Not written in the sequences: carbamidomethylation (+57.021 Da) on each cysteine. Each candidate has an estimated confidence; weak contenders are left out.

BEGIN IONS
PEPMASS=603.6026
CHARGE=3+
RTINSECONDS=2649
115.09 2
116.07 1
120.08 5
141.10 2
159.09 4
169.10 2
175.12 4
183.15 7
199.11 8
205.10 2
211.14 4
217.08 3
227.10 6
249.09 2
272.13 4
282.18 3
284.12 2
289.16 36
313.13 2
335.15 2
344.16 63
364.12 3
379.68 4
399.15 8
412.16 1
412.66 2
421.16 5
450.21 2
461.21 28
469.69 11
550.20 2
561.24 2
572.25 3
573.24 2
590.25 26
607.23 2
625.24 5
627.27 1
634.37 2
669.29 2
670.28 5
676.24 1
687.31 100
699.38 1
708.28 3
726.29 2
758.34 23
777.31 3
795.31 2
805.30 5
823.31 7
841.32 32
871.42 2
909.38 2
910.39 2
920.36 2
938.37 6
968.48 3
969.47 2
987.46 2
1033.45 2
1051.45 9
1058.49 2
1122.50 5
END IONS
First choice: FGSWM[Oxidation]TDPLAPEGDNR
Estimated confidence: very strong
Modifications: oxidation on M5 | Formula: C78H113N21O27S | Calculated mass: 1807.7835 Da | Error: +1.3 ppm | Explained intensity: 90% | Source protein: Noelin (OLFM1, Q99784) | Position in protein: 246-261 | Precursor neutral mass: 1807.786 Da | Order not shown by the fragments: F1-G2, S3-M5, G13-D14
Fragment assignments: y1 (175.12), y2 (289.16), y4 (461.21), y5 (590.25), y6 (687.31), y6^2+ (344.16), y7 (758.34), y7^2+ (379.68), y8 (871.42), y9 (968.48), b2 (205.10), b5 (625.24), b6 (726.29), b7 (841.32), b8 (938.37), b9 (1051.45), b10 (1122.50), y2-17 (272.13), y5-18 (572.25), y6-18 (669.29), y6-17 (670.28), y6-18^2+ (335.15), b5-64 (561.24), b5-18 (607.23), b6-18 (708.28), b7-18 (823.31), b8-18 (920.36), b9-64 (987.46), b9-18 (1033.45), b10-64 (1058.49), internal AP-28 (141.10), internal AP (169.10), internal PL-28 (183.15), internal PE-28 (199.11), internal PL (211.14), internal TD (217.08), internal PE (227.10), internal M[Oxidation]T (249.09), internal PLA (282.18), internal PEG (284.12), internal M[Oxidation]TD (364.12), internal PEGD (399.15), internal WM[Oxidation]TD (550.20), Imm-F (120.08), Imm-W (159.09)

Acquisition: Organism: Homo sapiens. Protease: trypsin. The fragments were produced by HCD.